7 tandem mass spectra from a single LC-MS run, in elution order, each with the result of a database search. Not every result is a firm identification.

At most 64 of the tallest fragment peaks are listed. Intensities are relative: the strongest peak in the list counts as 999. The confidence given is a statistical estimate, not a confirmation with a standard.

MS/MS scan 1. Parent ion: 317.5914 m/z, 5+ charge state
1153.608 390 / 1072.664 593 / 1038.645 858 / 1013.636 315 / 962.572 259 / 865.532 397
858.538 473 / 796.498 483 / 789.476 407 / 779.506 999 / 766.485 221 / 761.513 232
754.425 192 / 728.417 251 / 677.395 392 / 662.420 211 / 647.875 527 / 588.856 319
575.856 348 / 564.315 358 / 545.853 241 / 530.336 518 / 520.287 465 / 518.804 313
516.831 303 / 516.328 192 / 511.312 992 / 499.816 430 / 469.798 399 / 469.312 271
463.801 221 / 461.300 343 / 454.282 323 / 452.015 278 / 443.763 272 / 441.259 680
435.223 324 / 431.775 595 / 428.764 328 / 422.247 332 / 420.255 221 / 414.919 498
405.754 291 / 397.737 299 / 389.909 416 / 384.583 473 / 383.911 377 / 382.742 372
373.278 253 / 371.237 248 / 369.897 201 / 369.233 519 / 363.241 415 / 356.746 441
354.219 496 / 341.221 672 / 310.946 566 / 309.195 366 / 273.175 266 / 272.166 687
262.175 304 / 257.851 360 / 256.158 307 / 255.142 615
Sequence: no reliable match
Precursor neutral mass: 1582.921 Da

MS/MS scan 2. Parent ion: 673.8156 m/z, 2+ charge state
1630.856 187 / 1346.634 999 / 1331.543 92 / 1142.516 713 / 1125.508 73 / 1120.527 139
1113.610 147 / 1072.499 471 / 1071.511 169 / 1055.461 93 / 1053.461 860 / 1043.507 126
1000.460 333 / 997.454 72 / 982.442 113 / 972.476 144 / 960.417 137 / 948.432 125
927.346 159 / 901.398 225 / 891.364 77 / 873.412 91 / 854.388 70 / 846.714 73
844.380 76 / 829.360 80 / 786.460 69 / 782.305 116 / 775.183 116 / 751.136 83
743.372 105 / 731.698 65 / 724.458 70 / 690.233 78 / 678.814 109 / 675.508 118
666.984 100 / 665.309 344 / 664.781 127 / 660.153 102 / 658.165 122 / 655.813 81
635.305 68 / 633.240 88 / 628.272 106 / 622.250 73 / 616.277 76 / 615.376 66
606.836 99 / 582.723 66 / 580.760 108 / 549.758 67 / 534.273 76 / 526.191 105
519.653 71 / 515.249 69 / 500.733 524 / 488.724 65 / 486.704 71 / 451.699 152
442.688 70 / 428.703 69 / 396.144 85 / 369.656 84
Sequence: QEERETQVAAW, 70%
Precursor neutral mass: 1345.617 Da
Annotated peaks: 442.688 b7-17^2, 500.733 b8^2, 515.249 int(RETQ), 665.309 prec-17^2, 901.398 b7, 972.476 a8, 982.442 b8-18, 1000.460 b8, 1043.507 a9, 1053.461 b9-18, 1071.511 b9, 1072.499 y9-17, 1125.508 b10-17, 1142.516 b10, 1346.634 prec

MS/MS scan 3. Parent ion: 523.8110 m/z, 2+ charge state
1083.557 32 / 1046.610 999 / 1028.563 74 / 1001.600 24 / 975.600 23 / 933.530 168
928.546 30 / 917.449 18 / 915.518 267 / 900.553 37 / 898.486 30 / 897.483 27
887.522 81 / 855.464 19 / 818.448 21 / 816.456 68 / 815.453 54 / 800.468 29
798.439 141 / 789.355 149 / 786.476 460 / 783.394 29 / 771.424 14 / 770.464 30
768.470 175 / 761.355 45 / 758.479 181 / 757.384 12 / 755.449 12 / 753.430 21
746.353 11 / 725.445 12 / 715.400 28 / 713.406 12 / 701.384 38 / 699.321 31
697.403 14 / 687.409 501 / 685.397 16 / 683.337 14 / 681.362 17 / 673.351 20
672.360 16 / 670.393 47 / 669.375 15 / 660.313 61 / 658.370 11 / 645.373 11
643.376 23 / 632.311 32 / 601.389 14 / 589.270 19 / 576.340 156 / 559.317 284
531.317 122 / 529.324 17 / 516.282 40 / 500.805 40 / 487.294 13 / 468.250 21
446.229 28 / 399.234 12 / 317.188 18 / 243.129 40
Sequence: TRSTLKVEL, 90%
Bond coverage: 5 of 8 | Precursor neutral mass: 1045.607 Da
Annotated peaks: 243.129 y2-18, 317.188 a3, 446.229 b4, 531.317 a5, 559.317 b5, 601.389 y5, 687.409 b6, 758.479 a7, 768.470 b7-18, 786.476 b7, 887.522 a8, 898.486 b8-17, 915.518 b8, 928.546 y8-17, 1046.610 prec

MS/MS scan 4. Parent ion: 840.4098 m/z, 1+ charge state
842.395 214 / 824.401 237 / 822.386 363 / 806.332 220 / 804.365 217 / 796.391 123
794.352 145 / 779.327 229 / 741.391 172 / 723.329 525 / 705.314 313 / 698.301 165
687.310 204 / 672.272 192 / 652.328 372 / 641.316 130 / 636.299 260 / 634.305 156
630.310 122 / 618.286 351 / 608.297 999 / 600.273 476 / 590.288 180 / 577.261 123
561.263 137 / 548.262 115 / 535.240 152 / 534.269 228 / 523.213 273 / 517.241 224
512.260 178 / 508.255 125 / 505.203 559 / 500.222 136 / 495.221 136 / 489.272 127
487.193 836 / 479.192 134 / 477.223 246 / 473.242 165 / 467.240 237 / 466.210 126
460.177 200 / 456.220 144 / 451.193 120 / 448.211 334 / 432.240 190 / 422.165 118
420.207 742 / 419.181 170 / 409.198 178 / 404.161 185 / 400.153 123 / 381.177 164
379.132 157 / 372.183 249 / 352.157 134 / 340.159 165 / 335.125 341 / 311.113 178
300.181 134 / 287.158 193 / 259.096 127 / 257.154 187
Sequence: STYGGGLSV, 98%
Bond coverage: 7 of 8 | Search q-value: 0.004 | Precursor neutral mass: 839.403 Da
Annotated peaks: 352.157 b3, 432.240 y5, 466.210 b5, 489.272 y6, 495.221 a6, 505.203 b6-18, 523.213 b6, 608.297 a7, 618.286 b7-18, 634.305 y7-18, 636.299 b7, 652.328 y7, 705.314 b8-18, 723.329 b8, 822.386 prec-18

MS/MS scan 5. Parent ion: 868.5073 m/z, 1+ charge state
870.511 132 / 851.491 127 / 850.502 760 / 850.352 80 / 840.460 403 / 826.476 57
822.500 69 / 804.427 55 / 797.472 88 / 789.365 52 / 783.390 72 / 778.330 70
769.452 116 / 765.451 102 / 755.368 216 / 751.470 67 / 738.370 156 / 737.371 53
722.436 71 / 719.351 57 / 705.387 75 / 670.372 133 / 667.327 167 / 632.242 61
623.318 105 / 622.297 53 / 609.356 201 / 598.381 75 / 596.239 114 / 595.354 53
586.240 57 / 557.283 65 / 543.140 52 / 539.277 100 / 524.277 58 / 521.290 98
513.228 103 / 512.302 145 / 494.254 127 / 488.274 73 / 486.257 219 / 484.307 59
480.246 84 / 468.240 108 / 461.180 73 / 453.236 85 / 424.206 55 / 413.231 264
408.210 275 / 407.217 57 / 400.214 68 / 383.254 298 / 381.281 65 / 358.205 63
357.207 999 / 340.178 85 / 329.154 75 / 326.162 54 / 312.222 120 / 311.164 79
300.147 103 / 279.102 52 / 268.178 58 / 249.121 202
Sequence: VVIAEPLQ, 95%
Bond coverage: 7 of 7 | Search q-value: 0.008 | Protein's organism: Homo sapiens | Precursor neutral mass: 867.500 Da
Annotated peaks: 312.222 b3, 340.178 int(EPL), 357.207 y3, 358.205 y3+i, 383.254 b4, 413.231 int(VIAE), 468.240 y4-18, 484.307 a5, 486.257 y4, 512.302 b5, 539.277 y5-18, 557.283 y5, 609.356 b6, 670.372 y6, 722.436 b7, 769.452 y7, 850.502 prec-18, 851.491 prec-17

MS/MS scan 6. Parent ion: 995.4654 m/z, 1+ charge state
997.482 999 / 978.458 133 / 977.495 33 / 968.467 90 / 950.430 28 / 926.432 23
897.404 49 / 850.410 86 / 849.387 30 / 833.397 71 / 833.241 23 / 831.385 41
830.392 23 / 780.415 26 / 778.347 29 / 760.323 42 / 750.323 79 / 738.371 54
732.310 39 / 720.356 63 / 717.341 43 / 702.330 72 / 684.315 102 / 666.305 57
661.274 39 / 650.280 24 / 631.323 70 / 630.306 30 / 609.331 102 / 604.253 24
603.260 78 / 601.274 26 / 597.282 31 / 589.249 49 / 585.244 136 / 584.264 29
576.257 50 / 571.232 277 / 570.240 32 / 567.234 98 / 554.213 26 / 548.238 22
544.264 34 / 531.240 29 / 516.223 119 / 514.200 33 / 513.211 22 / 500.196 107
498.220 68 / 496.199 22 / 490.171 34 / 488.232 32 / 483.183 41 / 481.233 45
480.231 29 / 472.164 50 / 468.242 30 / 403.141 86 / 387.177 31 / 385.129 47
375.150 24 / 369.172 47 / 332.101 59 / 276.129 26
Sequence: SEDALSVQF, 95%
Bond coverage: 6 of 8 | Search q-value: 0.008 | Protein's organism: Homo sapiens | Precursor neutral mass: 994.458 Da
Annotated peaks: 276.129 y2-18, 332.101 b3, 375.150 a4, 385.129 b4-18, 387.177 int(DALS), 403.141 b4, 480.231 y4, 488.232 a5, 498.220 b5-18, 516.223 b5, 585.244 b6-18, 603.260 b6, 604.253 b6+i, 684.315 b7-18, 702.330 b7, 830.392 b8, 977.495 prec-18, 978.458 prec-17

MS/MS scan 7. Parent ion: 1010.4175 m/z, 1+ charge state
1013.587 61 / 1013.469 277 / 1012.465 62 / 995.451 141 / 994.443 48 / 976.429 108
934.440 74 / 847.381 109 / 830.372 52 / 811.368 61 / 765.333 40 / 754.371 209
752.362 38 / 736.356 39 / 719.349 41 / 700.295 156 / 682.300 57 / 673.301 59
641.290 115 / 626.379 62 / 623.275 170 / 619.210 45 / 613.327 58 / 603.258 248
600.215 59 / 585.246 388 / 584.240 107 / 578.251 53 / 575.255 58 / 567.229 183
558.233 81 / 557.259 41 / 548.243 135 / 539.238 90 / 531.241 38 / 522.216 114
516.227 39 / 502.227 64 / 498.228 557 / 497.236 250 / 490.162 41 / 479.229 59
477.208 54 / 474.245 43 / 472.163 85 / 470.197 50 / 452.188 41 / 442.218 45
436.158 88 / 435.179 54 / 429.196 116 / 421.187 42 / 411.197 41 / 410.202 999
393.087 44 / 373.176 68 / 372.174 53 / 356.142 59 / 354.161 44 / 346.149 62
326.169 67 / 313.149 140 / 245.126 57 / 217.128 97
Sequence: EEGVSTPEY, 90%
Bond coverage: 4 of 8 | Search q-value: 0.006 | Protein's organism: Homo sapiens | Precursor neutral mass: 1009.410 Da
Annotated peaks: 502.227 b5, 578.251 y5-18, 585.246 b6-18, 603.258 b6, 682.300 b7-18, 700.295 b7, 752.362 y7, 811.368 b8-18

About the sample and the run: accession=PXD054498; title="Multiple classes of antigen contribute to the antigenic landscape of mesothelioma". This one is from Homo sapiens. Recorded for this sample: material: pleural effusion cells; clinical group: epithelioid malignant pleural mesothelioma; extract: HLA class I peptides (W6/32 immunoprecipitation). The workflow contained no protease digestion step. Source instrument: Bruker Daltonics timsTOF series.